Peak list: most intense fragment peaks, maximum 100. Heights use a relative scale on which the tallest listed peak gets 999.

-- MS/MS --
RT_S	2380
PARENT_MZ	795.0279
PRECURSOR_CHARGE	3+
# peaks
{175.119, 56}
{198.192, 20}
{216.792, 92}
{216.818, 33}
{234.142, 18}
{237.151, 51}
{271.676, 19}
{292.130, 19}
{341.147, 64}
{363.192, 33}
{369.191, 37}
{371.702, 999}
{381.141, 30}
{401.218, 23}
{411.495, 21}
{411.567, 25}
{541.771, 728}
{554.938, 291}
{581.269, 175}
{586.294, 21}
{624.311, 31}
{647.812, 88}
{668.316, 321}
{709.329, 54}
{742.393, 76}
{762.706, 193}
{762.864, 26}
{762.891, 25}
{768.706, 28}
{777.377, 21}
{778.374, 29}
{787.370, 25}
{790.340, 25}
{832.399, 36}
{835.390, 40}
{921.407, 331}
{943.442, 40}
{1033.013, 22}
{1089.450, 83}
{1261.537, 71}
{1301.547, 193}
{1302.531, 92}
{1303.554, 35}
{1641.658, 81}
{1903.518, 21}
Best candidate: (pyro)-QPGDPGADPRDPDPGADPGDRAAR [90%]
Modified residues: cyclisation to pyroglutamate on the N-terminus; Chemical formula: C97H147N33O38; Intensity explained: 55%; Bonds covered: 6 of 23; Precursor neutral mass: 2382.062 Da; Order taken from the database: Q1-D4, P5-D11, P12-D13, P14-D17, P18-D20, R21-A23
Fragment matches:
175.119  y_1
237.151  y_4^2+
742.393  y_7
371.702  y_7^2+
541.771  y_11^2+
647.812  y_13^2+
381.141  b_4
1089.450  b_11
1301.547  b_13
363.192  y_7-NH3^2+
341.147  DPGA internal
369.191  DPR internal
581.269  PRDPD internal

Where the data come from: This one is from Mus musculus. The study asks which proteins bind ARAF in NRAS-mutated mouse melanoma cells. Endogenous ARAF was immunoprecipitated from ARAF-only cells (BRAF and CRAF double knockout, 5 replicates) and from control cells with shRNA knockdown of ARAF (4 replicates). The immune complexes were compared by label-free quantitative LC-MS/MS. Conditions of this sample: strain: NRAS-mutated mouse melanoma cells; material: cultured melanoma cells; medium: HAM F-12 with 10% fetal bovine serum; extract: anti-ARAF immunoprecipitation, on-bead tryptic digest. Digestion protease: trypsin. Mass spectrometer Q Exactive HF-X, fragmentation HCD.